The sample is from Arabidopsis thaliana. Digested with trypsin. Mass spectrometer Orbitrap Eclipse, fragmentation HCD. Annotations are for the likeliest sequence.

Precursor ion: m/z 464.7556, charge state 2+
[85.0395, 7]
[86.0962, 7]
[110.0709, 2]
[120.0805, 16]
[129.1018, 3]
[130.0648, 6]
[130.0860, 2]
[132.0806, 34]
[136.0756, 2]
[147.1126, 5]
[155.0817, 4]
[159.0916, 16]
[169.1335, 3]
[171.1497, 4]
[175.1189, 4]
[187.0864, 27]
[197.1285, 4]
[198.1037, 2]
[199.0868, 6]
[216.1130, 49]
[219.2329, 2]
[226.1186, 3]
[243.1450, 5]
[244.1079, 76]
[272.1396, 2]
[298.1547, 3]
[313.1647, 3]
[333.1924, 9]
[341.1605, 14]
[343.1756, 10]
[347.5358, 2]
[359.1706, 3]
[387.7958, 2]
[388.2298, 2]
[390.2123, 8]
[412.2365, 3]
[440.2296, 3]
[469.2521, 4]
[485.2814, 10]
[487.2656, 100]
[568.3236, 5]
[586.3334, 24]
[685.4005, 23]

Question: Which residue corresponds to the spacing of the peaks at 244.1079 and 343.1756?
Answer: They sit 99.0677 apart, and that matches valine (V) (residue mass 99.0684).

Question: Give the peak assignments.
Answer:
* 147.1126 = y1 +K
* 333.1924 = y2 +W
* 390.2123 = y3 +G
* 487.2656 = y4 +P
* 586.3334 = y5 +V
* 685.4005 = y6 +V
* 244.1079 = b2 +GW
* 343.1756 = b3 +V
* 129.1018 = y1-H2O
* 130.0860 = y1-NH3
* 469.2521 = y4-H2O
* 216.1130 = a2
* 155.0817 = PG internal
* 169.1335 = VP-CO internal
* 197.1285 = VP internal
* 341.1605 = PGW internal
* 440.2296 = VPGW internal
* 159.0916 = imm W

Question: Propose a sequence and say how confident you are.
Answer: GWVVPGWK
Chance of being right: 0.99

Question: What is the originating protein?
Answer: S-alkyl-thiohydroximate lyase SUR1 (SUR1, Q9SIV0), residues 277 to 284 (other genes whose proteins hold it: 2).